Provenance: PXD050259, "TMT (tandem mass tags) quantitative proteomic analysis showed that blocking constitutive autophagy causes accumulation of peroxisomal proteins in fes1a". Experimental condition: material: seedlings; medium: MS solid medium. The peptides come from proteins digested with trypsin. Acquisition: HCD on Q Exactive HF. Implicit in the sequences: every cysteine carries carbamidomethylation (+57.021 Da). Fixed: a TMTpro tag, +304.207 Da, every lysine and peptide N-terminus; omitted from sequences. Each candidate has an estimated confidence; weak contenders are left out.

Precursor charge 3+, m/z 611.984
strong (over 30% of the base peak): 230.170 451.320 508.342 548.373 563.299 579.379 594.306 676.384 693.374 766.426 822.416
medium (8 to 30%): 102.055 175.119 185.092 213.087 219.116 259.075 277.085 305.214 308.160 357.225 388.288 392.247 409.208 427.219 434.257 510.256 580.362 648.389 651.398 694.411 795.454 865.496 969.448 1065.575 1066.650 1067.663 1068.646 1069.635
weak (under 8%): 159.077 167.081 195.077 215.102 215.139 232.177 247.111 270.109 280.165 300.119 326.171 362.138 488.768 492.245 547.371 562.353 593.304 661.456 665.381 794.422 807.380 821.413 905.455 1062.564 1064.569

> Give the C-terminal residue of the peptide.
It is lysine (K).

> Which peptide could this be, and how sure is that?
SSDVEM[Oxidation]VDAEK (almost certain, 99%)

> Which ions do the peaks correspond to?
y1 = 451.320; y2 = 580.362; y3 = 651.398; y4 = 766.426; y5 = 865.496; b1 = 392.247; b3 = 594.306; b4 = 693.374; b5 = 822.416; b6 = 969.448; y2-H2O = 562.353; b6-CH4SO = 905.455; a4 = 665.381; a5 = 794.422; internal M[Oxidation]VD = 362.138; imm(E) = 102.055; cleaved tag = 305.214

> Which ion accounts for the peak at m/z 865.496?
The peak at m/z 865.496 is y5: the last 5 residues (VDAEK), charge 1+.

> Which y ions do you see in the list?
y1, y2, y3, y4 and y5.